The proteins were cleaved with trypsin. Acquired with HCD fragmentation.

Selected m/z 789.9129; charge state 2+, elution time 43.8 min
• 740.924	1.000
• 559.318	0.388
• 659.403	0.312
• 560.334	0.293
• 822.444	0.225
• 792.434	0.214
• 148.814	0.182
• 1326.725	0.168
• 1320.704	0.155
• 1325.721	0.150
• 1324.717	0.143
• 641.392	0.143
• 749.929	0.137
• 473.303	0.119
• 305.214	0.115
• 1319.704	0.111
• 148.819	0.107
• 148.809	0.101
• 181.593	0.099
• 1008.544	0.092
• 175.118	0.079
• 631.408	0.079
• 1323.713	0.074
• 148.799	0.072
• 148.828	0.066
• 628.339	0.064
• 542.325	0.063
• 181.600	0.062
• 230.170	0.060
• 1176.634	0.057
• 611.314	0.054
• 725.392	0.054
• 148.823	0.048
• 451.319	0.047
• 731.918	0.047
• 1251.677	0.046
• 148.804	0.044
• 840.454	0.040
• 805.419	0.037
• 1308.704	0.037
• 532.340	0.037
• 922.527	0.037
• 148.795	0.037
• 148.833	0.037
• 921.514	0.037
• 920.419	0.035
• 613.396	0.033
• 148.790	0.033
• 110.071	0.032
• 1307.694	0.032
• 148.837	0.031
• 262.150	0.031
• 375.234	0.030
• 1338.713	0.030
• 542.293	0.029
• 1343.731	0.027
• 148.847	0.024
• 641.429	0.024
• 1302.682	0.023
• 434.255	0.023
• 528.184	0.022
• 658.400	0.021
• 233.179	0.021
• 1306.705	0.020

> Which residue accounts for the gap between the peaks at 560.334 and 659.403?
The spacing of 99.069 matches valine (V), whose residue mass is 99.068.

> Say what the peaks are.
175.118  y1 +R
262.150  y2 +S
375.234  y3 +L
559.318  y5 +PS
920.419  y8 +PPS[Phospho]
473.303  b2 +[TMTpro]-PA
560.334  b3 +S
659.403  b4 +V
542.293  y5-NH3
628.339  y6-H3PO4
725.392  y7-H3PO4
822.444  y8-H3PO4
921.514  y9-H3PO4
1008.544  y10-H3PO4
542.325  b3-H2O
641.392  b4-H2O
922.527  b7-H3PO4
532.340  a3
631.408  a4
740.924  p-H3PO4++
305.214  tag ion

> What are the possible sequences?
[TMTpro]-PASVPPS[Phospho]PSLSR
Certainty: confident, 99%

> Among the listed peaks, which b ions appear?
b2, b3 and b4.